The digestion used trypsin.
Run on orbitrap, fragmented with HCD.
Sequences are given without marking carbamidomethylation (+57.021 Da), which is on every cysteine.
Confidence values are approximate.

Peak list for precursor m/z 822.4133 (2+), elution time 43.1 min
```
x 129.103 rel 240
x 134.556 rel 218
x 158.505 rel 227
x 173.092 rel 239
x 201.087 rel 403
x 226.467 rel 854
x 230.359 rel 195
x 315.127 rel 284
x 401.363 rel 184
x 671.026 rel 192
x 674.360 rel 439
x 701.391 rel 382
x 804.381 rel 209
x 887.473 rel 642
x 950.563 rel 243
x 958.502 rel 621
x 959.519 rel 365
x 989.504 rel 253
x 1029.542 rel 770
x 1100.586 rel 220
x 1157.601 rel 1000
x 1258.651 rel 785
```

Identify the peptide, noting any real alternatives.
AEGQTGAAAWALDNLR, probability 0.99

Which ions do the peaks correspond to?
173.092	a2
201.087	b2
315.127	internal EGQ
701.391	y6
887.473	y7
958.502	y8
1029.542	y9
1100.586	y10
1157.601	y11
1258.651	y12

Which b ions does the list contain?
b2.

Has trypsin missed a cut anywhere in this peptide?
Zero missed sites.

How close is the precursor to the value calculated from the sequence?
Calculated m/z 822.4104 implies an error of +3.5 ppm.

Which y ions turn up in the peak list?
y6, y7, y8, y9, y10, y11 and y12.